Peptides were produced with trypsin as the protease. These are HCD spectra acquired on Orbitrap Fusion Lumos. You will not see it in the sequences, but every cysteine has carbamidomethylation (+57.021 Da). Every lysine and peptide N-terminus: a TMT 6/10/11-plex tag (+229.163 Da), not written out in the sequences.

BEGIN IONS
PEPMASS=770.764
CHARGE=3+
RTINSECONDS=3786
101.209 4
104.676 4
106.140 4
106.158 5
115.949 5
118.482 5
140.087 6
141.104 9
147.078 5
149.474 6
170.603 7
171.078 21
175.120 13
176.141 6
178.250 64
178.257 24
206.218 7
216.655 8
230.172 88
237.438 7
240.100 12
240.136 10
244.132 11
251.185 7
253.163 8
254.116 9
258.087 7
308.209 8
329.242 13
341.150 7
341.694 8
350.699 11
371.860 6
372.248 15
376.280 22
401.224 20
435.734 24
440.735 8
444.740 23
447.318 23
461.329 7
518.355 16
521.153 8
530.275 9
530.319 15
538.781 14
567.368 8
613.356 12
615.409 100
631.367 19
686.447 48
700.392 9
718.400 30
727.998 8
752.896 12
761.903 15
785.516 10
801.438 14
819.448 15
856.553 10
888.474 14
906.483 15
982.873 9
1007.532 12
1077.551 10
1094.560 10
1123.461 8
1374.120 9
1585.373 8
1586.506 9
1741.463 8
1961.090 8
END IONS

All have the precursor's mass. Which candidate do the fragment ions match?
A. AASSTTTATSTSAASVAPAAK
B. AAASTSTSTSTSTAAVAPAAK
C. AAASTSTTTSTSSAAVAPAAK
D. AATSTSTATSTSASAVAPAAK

Best fit: B

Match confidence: high
Annotated peaks: whole tag = 230.172; int APA = 240.136; int TAA = 244.132; y4++ = 308.209; b2+ = 372.248; y1+ = 376.280; y2+ = 447.318; y3+ = 518.355; b4+ = 530.319; b5-H2O+ = 613.356; y4+ = 615.409; b5+ = 631.367; y5+ = 686.447; b6-H2O+ = 700.392; b6+ = 718.400; y6+ = 785.516; b7-H2O+ = 801.438; b7+ = 819.448; y7+ = 856.553; b8-H2O+ = 888.474; b8+ = 906.483; b9+ = 1007.532; b10+ = 1094.560